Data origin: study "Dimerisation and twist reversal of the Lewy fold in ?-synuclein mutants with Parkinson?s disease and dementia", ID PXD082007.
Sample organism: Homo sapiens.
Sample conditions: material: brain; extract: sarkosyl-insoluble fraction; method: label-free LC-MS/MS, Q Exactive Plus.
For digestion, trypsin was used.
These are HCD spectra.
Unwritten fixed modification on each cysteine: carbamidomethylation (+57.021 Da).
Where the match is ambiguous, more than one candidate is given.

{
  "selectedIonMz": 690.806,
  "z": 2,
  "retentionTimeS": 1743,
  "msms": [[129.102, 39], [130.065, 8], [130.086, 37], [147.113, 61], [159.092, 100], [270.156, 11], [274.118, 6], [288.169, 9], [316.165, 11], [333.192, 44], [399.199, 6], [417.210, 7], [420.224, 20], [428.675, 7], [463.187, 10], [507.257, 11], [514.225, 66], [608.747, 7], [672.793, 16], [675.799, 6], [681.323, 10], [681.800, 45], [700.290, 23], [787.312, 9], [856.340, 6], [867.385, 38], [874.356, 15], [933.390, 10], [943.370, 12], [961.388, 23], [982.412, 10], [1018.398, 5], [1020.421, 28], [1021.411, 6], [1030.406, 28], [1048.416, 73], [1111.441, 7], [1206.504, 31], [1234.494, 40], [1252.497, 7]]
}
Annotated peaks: 147.113 is y1 +K, 333.192 is y2 +W, 420.224 is y3 +S, 507.257 is y4 +S, 681.323 is y6 +SS, 867.385 is y8 +GE, 700.290 is b6, 874.356 is b8 +SS, 961.388 is b9 +S, 1048.416 is b10 +S, 1234.494 is b11 +W, 129.102 is y1-H2O, 130.086 is y1-NH3, 316.165 is y2-NH3, 856.340 is b8-H2O, 428.675 is b8-H2O++, 943.370 is b9-H2O, 1030.406 is b10-H2O, 608.747 is b11-H2O++, 1206.504 is a11, 681.800 is prec-H2O++, 274.118 is SW internal, 159.092 is imm. W
Top candidate: [+43.0058]-ARENGESSSSWK
ID confidence: likely, 75%
Precursor neutral mass: 1379.597 Da